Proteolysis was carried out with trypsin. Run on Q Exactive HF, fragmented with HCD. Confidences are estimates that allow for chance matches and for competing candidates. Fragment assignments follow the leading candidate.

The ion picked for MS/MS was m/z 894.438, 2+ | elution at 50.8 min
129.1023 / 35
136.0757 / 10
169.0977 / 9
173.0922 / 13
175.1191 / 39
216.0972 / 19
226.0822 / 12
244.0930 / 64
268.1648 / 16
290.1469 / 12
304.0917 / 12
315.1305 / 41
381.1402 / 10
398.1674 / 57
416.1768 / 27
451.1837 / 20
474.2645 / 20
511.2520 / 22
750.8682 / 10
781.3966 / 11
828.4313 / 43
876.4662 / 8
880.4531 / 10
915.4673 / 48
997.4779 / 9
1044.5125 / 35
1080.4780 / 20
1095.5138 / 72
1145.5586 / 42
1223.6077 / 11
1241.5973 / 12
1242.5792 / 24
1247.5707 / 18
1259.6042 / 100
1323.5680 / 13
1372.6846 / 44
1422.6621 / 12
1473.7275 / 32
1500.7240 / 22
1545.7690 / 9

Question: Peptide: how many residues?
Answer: Residues: 16.

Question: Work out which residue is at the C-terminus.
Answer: R, arginine.

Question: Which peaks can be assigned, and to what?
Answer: 1259.6042 (y11), 244.0930 (b2), 398.1674 (b4-H2O), 915.4673 (y8), 1372.6846 (y12), 828.4313 (y7), 1145.5586 (y10), 315.1305 (b3), 175.1191 (y1), 1044.5125 (y9), 1473.7275 (y13), 416.1768 (b4), 1242.5792 (y11-NH3), 511.2520 (b5-H2O), 474.2645 (y4), 216.0972 (a2), 173.0922 (int. AT), 290.1469 (y2), 226.0822 (b2-H2O), 1241.5973 (y11-H2O), 169.0977 (int. PA)

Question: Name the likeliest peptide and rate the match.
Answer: ENATINTESPAWAIDR
Certainty: high, 90%

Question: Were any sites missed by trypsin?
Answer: No.